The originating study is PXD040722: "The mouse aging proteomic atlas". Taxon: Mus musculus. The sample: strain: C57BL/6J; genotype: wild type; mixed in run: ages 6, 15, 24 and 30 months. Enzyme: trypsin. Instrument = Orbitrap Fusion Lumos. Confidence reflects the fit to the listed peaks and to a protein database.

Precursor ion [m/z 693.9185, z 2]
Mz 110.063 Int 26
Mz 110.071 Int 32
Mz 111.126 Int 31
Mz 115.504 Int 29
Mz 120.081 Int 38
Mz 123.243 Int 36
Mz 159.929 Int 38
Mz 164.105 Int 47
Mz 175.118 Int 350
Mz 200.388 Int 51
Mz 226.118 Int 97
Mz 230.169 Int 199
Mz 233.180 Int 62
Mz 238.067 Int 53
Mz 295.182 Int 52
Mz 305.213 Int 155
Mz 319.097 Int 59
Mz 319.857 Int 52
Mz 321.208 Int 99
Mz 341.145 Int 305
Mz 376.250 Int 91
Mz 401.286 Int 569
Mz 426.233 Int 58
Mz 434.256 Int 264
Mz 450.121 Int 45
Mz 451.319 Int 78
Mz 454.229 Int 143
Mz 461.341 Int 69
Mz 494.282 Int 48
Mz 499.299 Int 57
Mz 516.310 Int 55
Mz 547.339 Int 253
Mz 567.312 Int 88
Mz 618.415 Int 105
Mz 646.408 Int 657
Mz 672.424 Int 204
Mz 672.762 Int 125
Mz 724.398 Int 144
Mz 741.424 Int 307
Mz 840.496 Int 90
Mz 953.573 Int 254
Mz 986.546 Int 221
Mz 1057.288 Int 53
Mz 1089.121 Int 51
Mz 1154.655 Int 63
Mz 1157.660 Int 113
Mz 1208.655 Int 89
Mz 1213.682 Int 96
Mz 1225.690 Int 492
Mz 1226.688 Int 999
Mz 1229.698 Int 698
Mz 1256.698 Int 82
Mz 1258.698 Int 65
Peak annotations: [(175.118, "y1 +R"), (401.286, "y3 +LI"), (516.310, "y4 +D"), (741.424, "y6 +PQ"), (840.496, "y7 +V"), (953.573, "y8 +L"), (434.256, "b1 +[TMTpro]-E"), (547.339, "b2 +L"), (646.408, "b3 +V"), (986.546, "b6 +PQD"), (724.398, "y6-NH3"), (618.415, "a3"), (341.145, "PQD internal"), (454.229, "PQDL internal"), (567.312, "PQDLI internal"), (305.213, "intact tag")]
Assignment: [TMTpro]-ELVPQDLIR
Certainty: very high, 99%
Error: +1.5 ppm
Bond coverage: 6 of 8
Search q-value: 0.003
Species: Mus musculus
Observed mass: 1385.822 Da